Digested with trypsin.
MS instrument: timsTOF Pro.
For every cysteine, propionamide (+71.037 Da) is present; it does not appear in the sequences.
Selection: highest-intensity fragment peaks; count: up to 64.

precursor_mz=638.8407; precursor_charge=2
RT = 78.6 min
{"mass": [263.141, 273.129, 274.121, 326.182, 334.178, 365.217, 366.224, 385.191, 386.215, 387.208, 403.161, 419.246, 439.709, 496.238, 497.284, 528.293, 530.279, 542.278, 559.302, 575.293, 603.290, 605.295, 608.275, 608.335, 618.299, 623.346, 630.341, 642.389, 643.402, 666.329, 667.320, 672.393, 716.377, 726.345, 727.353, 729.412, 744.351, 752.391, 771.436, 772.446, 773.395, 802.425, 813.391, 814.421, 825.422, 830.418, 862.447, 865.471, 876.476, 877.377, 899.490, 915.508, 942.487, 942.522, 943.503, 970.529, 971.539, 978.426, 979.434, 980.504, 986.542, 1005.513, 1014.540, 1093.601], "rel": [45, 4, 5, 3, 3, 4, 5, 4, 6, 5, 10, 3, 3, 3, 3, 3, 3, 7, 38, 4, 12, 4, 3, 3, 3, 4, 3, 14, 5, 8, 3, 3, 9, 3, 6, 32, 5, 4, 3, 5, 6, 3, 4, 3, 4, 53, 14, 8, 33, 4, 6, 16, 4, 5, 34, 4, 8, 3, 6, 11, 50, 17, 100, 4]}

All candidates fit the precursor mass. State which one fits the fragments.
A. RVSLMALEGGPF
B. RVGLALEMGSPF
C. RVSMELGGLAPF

Answer: C, RVSMELGGLAPF. The counts of b and y ions that match are 2 for A, 2 for B and 9 for C.

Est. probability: 99%
Matched peaks: 263.141: y2; 334.178: y3; 603.290: b5; 716.377: b6; 773.395: b7; 387.208: b7++; 830.418: b8; 943.503: b9; 1014.540: b10; 326.182: b3-NH3; 813.391: b8-NH3; 1093.601: b11-H2O; 575.293: a5; 802.425: a8; 915.508: a9; 986.542: a10